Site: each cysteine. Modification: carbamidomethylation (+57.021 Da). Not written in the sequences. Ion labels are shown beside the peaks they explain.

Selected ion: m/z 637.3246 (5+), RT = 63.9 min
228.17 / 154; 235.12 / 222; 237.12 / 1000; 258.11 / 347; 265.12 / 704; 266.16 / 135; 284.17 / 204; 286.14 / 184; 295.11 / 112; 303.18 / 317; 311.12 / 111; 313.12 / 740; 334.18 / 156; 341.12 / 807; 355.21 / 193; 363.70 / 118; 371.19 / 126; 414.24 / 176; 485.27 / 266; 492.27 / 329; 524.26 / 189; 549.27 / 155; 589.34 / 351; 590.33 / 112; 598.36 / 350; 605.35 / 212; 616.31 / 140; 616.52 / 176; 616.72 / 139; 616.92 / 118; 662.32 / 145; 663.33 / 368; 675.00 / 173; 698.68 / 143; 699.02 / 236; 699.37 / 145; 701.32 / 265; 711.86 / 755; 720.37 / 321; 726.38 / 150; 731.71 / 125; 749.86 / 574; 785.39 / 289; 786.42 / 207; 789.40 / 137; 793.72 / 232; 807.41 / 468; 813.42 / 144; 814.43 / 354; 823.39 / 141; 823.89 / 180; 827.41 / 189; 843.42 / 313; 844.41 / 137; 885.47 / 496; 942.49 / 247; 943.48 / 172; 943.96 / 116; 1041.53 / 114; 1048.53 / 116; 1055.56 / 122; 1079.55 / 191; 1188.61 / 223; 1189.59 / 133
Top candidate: unidentified

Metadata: The material is from Homo sapiens. Sample details: material: wound fluid; clinical group: fingertip amputation wound; treatment: silicone finger cap. Peptides were generated by digestion with trypsin. Instrument for these spectra: Q Exactive HF.